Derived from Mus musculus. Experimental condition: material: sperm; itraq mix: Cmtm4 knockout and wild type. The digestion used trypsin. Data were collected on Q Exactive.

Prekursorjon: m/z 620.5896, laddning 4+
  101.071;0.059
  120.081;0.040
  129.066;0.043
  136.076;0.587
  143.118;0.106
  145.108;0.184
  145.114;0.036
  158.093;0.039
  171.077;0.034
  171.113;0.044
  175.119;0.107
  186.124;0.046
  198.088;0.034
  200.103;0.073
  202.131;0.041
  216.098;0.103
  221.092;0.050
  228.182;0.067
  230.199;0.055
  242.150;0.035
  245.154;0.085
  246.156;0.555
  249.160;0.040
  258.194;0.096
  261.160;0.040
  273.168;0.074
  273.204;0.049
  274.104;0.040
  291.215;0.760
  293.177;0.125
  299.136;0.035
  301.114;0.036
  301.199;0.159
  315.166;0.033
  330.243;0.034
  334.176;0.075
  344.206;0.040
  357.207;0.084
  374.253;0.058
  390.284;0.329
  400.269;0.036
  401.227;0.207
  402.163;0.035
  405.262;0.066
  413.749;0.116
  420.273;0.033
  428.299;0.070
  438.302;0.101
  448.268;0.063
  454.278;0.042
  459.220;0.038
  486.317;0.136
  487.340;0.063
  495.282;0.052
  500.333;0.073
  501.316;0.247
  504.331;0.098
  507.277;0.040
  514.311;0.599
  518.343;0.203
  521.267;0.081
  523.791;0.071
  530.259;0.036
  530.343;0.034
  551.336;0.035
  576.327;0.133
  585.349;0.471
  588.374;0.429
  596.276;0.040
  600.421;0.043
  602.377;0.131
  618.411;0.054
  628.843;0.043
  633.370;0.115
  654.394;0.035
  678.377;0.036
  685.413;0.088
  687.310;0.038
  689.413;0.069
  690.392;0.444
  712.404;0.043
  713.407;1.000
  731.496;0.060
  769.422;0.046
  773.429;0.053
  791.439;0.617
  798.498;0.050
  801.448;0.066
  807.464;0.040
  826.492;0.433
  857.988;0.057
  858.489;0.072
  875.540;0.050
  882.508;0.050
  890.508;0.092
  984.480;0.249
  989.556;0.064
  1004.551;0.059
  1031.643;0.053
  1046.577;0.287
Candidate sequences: {"[iTRAQ4plex]-QAGIAQLYGIAGSTNVTGDQVK[iTRAQ4plex]": "99%"}
PTMs: an iTRAQ 4-plex tag on the N-terminus and an iTRAQ 4-plex tag on K22; Chemical formula: C102[13C]6H179N29[15N]2O35; Theoretical neutral mass: 2478.3322 Da; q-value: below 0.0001; Organism: Mus musculus; Measured neutral mass: 2478.329 Da
Assignments:
b6	713.407
y1	291.215
y6	791.439
b4	514.311
immonium Y	136.076
b5	585.349
y5	690.392
b7	826.492
y2	390.284
b9	1046.577
y3-NH3	501.316
b3	401.227
y3	518.343
tag ion	145.108
a4	486.317
y4	633.370
internal GI-CO	143.118
internal TN	216.098
y7	890.508
a6	685.413
internal LYG	334.176
b1	273.168
internal AQ	200.103
y3-H2O	500.333
b8	989.556
immonium Q	101.071
y8	1004.551
y6-H2O	773.429
a7	798.498
internal YG	221.092
y1-H2O	273.204
internal GI	171.113
internal AG	129.066
b2	344.206
internal TGD	274.104
internal GDQ	301.114
internal QL	242.150
internal TGDQ	402.163
internal TN-H2O	198.088
internal TNV	315.166